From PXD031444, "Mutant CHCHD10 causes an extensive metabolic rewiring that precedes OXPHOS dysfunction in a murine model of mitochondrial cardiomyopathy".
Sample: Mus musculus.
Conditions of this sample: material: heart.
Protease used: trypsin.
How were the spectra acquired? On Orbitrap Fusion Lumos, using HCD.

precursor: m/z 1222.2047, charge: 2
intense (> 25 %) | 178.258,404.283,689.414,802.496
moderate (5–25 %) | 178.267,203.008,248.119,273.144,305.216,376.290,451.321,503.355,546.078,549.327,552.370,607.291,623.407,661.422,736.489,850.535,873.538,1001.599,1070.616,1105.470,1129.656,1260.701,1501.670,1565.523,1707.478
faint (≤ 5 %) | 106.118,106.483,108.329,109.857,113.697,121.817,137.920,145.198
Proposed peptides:
  (tmtpro)-VVGELAQQMIGYNLATK(tmtpro) - 0.99
Modifications: a TMTpro tag on the N-terminus and a TMTpro tag on K17
Formula: C97[13C]14H185N23[15N]4O31S
Monoisotopic mass: 2442.3802 Da
Bonds covered: 14 of 16
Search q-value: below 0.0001
Protein: Succinate--CoA ligase [GDP-forming] subunit beta, mitochondrial (Suclg2, Q9Z2I8)
Location: 113-129
Protein's organism: Mus musculus
Observed mass: 2442.395 Da
Fragment annotation: 451.32: y1 +K(tmtpro), 552.37: y2 +T, 623.41: y3 +A, 736.49: y4 +L, 850.54: y5 +N, 1070.62: y7 +GY, 404.28: b1 +(tmtpro)-V, 503.36: b2 +V, 689.41: b4 +GE, 802.50: b5 +L, 873.54: b6 +A, 1001.60: b7 +Q, 1129.66: b8 +Q, 1260.70: b9 +M, 376.29: a1, 661.42: a4, 305.22: tag ion